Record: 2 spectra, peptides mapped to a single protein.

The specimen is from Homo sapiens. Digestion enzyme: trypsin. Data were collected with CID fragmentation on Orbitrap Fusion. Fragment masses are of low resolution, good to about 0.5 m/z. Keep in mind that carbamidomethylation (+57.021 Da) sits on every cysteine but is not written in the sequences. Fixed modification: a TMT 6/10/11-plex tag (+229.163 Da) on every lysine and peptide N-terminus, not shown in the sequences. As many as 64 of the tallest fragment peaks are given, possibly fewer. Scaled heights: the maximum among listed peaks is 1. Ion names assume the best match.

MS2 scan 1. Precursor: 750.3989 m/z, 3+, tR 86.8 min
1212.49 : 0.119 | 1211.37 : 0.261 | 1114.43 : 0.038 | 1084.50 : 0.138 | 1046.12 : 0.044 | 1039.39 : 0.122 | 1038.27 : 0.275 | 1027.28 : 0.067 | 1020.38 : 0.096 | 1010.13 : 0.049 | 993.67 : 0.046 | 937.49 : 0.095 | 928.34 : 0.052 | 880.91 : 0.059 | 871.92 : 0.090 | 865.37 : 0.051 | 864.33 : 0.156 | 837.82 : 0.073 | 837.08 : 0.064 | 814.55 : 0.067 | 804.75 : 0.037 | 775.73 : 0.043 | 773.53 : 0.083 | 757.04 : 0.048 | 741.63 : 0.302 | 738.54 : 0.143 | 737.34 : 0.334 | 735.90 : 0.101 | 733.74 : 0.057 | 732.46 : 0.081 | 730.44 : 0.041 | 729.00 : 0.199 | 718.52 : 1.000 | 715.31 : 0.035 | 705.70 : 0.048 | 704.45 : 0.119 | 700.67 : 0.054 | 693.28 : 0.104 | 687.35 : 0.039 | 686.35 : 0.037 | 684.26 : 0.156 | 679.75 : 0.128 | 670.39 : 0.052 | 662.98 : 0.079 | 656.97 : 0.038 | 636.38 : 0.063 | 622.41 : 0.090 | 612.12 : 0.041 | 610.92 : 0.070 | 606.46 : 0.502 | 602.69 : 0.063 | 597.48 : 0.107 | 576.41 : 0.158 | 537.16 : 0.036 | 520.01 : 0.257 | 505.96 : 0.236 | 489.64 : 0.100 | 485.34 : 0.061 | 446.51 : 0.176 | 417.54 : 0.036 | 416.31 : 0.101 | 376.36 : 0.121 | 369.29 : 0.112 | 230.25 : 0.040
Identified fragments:
m/z 376.36: y1 +K
m/z 576.41: y3 +SL
m/z 704.45: y4 +Q
m/z 864.33: y5 +C
m/z 1114.43: y7 +SY
m/z 1211.37: y8 +P
m/z 606.46: y8^2
m/z 679.75: y9^2 +F
m/z 757.04: y11^2 +PG
m/z 814.55: y12^2 +D
m/z 485.34: b3 +AAL
m/z 622.41: b4 +H
m/z 737.34: b5 +D
m/z 369.29: b5^2
m/z 446.51: b7^2 +PG
m/z 1038.27: b8 +F
m/z 520.01: b8^2
m/z 693.28: b11^2 +PSY
m/z 773.53: b12^2 +C
m/z 880.91: b14^2 +QS
m/z 937.49: b15^2 +L
m/z 686.35: y4-H2O
m/z 687.35: y4-NH3
m/z 597.48: y8-H2O^2
m/z 684.26: b11-H2O^2
m/z 871.92: b14-H2O^2
m/z 738.54: b5 isotope
m/z 865.37: y5 isotope
m/z 1039.39: b8 isotope
m/z 1212.49: y8 isotope
Peptide: AALHDPGFPSYCQSLK (99%)

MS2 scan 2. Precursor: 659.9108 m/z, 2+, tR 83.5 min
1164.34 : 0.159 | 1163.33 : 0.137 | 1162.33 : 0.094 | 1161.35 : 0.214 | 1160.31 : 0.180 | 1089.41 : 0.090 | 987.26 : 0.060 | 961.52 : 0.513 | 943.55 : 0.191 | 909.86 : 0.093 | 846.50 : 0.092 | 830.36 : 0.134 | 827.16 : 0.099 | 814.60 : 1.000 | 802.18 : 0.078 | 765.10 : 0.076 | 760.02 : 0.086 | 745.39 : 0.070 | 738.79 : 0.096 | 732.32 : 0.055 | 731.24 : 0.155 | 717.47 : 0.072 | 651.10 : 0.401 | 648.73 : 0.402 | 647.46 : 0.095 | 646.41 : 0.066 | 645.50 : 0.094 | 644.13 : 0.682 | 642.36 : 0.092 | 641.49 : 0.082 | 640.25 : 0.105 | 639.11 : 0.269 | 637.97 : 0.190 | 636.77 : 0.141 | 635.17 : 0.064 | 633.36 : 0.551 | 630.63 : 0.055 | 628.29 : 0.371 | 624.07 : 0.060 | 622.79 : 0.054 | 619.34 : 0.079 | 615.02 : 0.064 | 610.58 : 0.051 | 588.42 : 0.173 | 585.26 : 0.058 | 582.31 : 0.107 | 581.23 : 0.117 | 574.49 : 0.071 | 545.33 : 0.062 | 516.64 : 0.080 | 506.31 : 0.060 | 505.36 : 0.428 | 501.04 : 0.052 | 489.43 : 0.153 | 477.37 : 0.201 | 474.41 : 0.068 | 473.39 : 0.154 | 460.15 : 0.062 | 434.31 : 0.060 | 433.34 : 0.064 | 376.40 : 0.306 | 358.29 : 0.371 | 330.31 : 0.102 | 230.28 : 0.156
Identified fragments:
m/z 376.40: y1 +K
m/z 489.43: y2 +I
m/z 588.42: y3 +V
m/z 717.47: y4 +E
m/z 814.60: y5 +P
m/z 961.52: y6 +F
m/z 358.29: b1 +Q
m/z 505.36: b2 +F
m/z 830.36: b5 +PEV
m/z 943.55: b6 +I
m/z 585.26: b3-NH3
m/z 330.31: a1
m/z 477.37: a2
m/z 574.49: a3
m/z 651.10: parent-H2O^2
m/z 506.31: b2 isotope
Peptide: QFPEVIK (99%)

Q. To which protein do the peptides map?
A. Bromodomain adjacent to zinc finger domain protein 2A (BAZ2A, Q9UIF9).